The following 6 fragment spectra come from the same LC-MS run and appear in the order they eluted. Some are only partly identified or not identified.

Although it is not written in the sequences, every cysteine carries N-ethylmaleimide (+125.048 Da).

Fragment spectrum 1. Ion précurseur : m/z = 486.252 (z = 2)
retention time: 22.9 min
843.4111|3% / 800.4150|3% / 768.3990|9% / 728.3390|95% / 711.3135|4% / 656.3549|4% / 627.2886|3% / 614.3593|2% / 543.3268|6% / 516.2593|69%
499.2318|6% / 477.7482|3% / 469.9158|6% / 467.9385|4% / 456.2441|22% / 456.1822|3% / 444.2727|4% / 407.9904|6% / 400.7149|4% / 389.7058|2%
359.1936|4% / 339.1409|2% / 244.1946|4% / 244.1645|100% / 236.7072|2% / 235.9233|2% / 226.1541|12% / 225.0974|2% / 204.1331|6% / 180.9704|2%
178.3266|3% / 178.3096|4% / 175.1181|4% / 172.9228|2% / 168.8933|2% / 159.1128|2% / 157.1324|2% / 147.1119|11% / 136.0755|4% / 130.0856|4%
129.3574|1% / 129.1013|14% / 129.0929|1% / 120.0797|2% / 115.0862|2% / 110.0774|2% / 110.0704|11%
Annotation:
ion	m/z
y1 +K	147.1119
y2 +P	244.1645
y3 +D	359.1936
y4 +P	456.2441
b4	516.2593
b6 +PD	728.3390
y1-H2O	129.1013
y1-NH3	130.0856
y2-H2O	226.1541
b4-NH3	499.2318
b6-NH3	711.3135
Call: RMLDPDPK - probable

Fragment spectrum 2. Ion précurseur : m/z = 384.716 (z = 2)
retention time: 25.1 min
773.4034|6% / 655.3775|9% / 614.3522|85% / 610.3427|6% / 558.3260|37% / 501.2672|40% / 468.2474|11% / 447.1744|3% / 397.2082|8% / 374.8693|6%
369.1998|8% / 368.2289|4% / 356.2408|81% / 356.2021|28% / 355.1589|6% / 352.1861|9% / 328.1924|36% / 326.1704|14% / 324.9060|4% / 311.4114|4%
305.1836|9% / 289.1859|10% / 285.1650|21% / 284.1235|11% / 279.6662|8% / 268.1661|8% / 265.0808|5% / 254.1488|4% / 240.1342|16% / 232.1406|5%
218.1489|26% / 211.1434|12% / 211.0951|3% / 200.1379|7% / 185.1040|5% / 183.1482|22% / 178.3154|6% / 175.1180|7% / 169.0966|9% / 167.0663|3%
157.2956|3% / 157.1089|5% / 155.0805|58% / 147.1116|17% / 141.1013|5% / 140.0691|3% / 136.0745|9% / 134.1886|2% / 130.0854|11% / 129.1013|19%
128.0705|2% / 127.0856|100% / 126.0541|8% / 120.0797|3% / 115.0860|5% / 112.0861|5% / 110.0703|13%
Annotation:
ion	m/z
y1 +K	147.1116
y2 +A	218.1489
y3 +A	289.1859
y5 +DP	501.2672
y6 +L	614.3522
y7++ +P	356.2021
b2 +GP	155.0805
b3 +L	268.1661
y1-H2O	129.1013
y1-NH3	130.0854
y2-H2O	200.1379
y4-H2O	368.2289
a2	127.0856
int. PA-CO	141.1013
int. PA	169.0966
int. PL-CO	183.1482
int. PL	211.1434
int. PAA	240.1342
int. DPA	284.1235
int. PLD	326.1704
int. DPAA	355.1589
int. LDPA	397.2082
Call: GPLDPAAK - probable

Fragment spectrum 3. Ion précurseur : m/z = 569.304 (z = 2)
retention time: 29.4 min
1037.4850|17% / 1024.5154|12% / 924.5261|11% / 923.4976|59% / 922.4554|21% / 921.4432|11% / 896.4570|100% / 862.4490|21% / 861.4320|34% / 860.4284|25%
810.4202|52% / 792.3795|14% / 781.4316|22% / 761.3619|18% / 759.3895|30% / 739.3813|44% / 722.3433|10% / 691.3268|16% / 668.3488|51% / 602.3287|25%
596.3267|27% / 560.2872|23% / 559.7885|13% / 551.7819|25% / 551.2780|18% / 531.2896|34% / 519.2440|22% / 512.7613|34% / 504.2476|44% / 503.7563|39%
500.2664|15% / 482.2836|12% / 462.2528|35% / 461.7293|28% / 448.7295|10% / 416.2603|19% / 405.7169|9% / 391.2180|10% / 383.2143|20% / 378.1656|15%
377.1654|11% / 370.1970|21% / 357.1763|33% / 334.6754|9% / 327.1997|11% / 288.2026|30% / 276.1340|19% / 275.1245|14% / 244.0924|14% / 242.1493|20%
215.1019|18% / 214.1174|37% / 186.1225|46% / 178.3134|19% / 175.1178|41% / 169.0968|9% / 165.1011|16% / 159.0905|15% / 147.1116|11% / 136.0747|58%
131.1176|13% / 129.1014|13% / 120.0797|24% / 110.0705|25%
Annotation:
ion	m/z
y1 +R	175.1178
y2 +L	288.2026
y3 +Q	416.2603
y4 +D	531.2896
y5 +H	668.3488
y5++	334.6754
y6 +L	781.4316
y6++	391.2180
y7 +D	896.4570
y7++	448.7295
y8 +Q	1024.5154
y8++	512.7613
b2 +IQ	242.1493
b3 +D	357.1763
b6 +LHD	722.3433
y8-H2O++	503.7563
y8-NH3++	504.2476
H immonium	110.0705
Call: IQDLHDQLR - secure
Further peaks fit a co-eluting peptide: VDYYNVAHR, charge 2, m/z 568.78; its peaks: b2 215.1019, b3 378.1656, y3 383.2143, y4 482.2836, y5 596.3267, y6 759.3895, y7 922.4554, y8 1037.4850

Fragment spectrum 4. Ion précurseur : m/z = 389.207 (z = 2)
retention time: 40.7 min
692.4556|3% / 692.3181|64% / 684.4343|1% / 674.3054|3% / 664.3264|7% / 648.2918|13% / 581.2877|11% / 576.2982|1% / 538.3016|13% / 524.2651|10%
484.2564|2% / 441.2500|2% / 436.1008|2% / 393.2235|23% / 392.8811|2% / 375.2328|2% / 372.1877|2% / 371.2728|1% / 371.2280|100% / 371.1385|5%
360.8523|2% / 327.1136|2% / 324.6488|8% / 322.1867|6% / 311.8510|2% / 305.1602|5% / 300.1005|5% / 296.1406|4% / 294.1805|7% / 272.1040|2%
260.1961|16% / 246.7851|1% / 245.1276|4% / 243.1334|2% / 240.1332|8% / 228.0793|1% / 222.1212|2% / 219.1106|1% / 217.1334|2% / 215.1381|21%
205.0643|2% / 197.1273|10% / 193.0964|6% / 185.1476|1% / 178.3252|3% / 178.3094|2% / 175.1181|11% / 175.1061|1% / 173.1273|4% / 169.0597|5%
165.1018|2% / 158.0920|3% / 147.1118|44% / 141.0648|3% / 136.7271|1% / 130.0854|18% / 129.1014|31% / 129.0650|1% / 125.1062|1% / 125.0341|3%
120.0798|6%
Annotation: no ion series assigned
Call: unassigned

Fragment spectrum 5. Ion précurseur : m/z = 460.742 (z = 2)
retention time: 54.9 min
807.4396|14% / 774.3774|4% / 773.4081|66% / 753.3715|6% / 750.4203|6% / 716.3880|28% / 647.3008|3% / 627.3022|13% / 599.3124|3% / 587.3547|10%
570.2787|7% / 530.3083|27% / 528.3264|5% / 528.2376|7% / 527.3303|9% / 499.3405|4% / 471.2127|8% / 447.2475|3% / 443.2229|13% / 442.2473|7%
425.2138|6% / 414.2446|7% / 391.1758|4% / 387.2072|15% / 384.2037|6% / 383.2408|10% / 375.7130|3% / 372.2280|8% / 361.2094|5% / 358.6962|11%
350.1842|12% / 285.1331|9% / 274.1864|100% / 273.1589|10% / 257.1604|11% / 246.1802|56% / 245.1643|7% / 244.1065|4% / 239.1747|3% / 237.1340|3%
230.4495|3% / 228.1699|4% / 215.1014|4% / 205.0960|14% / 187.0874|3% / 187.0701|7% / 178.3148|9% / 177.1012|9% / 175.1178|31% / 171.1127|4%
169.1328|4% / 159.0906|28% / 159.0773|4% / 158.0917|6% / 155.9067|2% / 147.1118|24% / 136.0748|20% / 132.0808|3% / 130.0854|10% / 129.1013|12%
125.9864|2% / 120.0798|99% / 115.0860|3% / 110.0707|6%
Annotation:
ion	m/z
y1 +K	147.1118
y2 +V	246.1802
y3 +H	383.2408
y4 +F	530.3083
y5 +W	716.3880
y5++	358.6962
y6 +G	773.4081
y6++	387.2072
b2 +FG	205.0960
b3 +W	391.1758
b6 +FHV	774.3774
y1-H2O	129.1013
y1-NH3	130.0854
y2-H2O	228.1699
y5-NH3++	350.1842
b2-H2O	187.0874
a2	177.1012
int. HV	237.1340
int. GW	244.1065
int. FH	285.1331
int. FHV	384.2037
int. WFH	471.2127
int. GWFH	528.2376
int. WFHV	570.2787
H immonium	110.0707
F immonium	120.0798
W immonium	159.0906
Call: FGWFHVK - probable

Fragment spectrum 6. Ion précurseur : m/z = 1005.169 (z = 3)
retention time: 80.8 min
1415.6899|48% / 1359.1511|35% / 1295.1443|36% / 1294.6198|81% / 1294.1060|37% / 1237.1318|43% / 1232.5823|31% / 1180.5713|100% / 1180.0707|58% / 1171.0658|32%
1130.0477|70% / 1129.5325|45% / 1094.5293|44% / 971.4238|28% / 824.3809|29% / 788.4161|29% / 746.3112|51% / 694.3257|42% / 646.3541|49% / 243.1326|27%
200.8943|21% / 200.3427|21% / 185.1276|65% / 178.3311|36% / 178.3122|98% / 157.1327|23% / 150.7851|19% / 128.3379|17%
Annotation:
ion	m/z
y7	646.3541
y9 +AA	788.4161
y13	1232.5823
y22++	1129.5325
y23++ +T	1180.0707
y25++ +DL	1294.1060
b2 +IA	185.1276
y23-H2O++	1171.0658
a2	157.1327
y23++ M+1	1180.5713
Call: IALEDLTAEQEADRLLAEEDAAGQGLSGK - probable

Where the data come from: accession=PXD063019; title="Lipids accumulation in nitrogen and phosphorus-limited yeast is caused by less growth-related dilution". Species listed for the study: Yarrowia lipolytica and Rhodotorula toruloides. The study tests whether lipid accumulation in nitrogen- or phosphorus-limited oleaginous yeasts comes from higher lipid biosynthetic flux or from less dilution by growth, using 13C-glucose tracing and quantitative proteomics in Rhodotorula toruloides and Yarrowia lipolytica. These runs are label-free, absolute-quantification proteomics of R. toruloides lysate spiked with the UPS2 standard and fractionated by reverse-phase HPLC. Sample details: strain: IFO0880; material: cells; method: label-free data-dependent acquisition, Orbitrap Fusion Lumos. Digest: trypsin. MS/MS fragmentation: HCD.